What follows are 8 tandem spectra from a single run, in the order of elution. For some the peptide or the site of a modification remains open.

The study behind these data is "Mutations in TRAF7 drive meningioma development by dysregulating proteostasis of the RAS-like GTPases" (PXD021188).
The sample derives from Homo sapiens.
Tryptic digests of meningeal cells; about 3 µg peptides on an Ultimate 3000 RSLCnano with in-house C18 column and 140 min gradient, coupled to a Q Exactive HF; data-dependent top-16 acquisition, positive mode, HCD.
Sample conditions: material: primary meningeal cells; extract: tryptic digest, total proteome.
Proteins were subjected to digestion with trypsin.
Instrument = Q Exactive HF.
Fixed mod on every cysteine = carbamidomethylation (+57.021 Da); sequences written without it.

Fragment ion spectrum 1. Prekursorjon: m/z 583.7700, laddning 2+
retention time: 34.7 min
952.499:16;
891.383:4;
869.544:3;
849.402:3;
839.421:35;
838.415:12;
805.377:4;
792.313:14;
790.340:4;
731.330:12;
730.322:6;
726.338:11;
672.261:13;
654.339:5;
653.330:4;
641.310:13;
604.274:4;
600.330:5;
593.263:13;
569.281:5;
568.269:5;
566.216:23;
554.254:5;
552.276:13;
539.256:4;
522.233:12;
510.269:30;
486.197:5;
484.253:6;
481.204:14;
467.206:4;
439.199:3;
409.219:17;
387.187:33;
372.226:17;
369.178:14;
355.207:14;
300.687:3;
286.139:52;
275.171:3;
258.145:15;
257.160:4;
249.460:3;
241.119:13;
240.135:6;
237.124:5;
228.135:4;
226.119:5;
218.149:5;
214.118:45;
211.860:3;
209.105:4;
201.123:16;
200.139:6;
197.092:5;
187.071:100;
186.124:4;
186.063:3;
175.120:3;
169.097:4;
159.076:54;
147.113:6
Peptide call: unidentified

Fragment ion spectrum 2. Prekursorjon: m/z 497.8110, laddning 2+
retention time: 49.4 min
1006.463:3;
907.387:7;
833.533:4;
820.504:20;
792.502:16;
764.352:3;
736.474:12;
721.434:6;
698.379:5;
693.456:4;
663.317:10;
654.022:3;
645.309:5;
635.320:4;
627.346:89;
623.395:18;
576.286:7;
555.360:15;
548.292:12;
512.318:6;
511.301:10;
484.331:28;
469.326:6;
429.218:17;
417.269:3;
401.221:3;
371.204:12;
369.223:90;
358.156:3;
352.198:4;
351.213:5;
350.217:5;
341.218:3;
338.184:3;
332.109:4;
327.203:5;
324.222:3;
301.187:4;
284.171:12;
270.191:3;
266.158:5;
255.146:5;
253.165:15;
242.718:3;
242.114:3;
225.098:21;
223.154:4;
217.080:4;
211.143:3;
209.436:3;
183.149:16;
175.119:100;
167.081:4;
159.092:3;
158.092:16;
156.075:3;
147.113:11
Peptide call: unassigned

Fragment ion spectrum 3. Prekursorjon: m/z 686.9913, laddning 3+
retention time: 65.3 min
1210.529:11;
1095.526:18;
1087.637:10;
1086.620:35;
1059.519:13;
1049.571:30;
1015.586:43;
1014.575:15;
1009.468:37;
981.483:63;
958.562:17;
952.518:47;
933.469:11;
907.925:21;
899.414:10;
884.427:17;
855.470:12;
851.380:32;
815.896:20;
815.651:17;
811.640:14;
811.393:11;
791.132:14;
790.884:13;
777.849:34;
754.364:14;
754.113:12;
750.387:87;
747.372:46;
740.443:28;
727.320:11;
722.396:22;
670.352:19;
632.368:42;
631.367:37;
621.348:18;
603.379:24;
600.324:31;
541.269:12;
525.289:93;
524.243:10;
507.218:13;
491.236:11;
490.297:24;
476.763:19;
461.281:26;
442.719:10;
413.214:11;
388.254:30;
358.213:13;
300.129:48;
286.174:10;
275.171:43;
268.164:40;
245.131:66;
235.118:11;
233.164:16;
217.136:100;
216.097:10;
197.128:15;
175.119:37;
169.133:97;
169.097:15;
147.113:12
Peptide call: no peptide assigned

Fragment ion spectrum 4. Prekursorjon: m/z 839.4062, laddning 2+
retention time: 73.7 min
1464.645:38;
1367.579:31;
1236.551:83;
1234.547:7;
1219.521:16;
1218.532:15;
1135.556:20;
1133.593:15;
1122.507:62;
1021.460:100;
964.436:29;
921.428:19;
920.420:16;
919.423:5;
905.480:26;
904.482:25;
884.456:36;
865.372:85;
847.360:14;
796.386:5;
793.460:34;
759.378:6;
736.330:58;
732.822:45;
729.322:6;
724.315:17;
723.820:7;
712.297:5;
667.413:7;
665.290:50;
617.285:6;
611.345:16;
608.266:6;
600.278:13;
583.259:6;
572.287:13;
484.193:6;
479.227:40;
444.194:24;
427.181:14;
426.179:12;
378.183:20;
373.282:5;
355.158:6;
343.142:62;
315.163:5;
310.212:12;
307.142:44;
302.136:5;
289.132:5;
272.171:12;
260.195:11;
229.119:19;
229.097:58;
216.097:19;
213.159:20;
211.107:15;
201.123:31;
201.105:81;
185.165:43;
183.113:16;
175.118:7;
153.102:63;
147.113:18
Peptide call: unknown
A peptide near this m/z would explain some peaks: VLPMNTGVEAGETACK (2+), giving 147.113 [y1] | 213.159 [b2] | 307.142 [y2] | 310.212 [b3] | 378.183 [y3] | 479.227 [y4] | 665.290 [y6] | 736.330 [y7] | 865.372 [y8] | 964.436 [y9] | 1021.460 [y10] | 1122.507 [y11] | 1236.551 [y12] | 1464.645 [y14]

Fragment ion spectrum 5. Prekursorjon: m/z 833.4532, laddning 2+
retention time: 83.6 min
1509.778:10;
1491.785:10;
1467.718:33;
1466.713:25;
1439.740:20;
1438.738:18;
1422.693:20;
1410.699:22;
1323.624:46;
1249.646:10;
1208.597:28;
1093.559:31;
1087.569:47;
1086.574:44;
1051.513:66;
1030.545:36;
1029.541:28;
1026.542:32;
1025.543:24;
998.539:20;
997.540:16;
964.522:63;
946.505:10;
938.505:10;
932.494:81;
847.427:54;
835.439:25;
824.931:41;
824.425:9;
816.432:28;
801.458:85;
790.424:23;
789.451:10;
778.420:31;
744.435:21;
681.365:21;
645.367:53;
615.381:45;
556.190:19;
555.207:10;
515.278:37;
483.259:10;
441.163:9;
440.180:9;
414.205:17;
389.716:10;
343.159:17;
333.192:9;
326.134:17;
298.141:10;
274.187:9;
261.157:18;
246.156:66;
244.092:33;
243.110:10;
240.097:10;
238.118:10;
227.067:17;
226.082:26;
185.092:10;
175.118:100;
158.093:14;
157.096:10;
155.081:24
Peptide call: not identified

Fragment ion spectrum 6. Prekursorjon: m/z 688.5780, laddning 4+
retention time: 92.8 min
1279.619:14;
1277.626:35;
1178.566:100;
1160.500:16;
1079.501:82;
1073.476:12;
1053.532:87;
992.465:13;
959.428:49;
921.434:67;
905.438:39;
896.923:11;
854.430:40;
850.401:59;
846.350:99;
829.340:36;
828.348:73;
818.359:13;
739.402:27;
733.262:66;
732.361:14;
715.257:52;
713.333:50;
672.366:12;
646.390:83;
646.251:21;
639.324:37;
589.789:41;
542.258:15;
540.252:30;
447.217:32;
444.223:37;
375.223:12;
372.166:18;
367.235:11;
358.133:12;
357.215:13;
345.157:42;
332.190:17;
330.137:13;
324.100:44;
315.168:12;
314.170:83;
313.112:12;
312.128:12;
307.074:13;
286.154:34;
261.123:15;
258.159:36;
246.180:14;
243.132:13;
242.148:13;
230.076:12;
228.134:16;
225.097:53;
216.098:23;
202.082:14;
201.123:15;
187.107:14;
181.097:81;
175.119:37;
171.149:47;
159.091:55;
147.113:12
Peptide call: not identified

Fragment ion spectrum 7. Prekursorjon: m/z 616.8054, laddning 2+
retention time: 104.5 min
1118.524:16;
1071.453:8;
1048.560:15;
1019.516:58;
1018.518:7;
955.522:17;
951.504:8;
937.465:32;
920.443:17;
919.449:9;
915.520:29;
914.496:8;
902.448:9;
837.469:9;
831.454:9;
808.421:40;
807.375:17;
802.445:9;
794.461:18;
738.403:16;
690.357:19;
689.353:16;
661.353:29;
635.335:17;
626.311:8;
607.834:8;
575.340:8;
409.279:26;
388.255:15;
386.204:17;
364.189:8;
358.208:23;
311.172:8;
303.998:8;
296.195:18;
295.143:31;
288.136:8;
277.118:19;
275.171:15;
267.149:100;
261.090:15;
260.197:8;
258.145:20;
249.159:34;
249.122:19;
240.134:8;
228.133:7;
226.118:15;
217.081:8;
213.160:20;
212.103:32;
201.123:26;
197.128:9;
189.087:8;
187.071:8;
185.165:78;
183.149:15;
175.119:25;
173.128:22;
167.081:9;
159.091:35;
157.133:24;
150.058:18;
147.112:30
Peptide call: FFEFGSLEQK picked at isotope +1
Reliability: highly likely
Runners-up: none
Explained intensity: 27%
Peak labels: 147.112 [y1] | 275.171 [y2] | 661.353 [y6] | 808.421 [y7] | 937.465 [y8] | 295.143 [b2] | 258.145 [y2-NH3] | 386.204 [y3-H2O] | 919.449 [y8-H2O] | 920.443 [y8-NH3] | 267.149 [a2]

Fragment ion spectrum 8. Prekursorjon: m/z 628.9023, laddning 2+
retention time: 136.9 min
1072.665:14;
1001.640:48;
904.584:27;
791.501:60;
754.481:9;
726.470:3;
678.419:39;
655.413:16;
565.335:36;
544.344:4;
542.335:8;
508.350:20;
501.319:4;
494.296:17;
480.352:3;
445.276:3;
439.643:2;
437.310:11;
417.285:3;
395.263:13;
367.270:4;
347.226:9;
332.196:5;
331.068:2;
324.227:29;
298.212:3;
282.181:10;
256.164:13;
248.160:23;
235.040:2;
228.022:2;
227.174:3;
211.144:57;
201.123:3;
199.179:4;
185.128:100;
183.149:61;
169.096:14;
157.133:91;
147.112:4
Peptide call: no confident match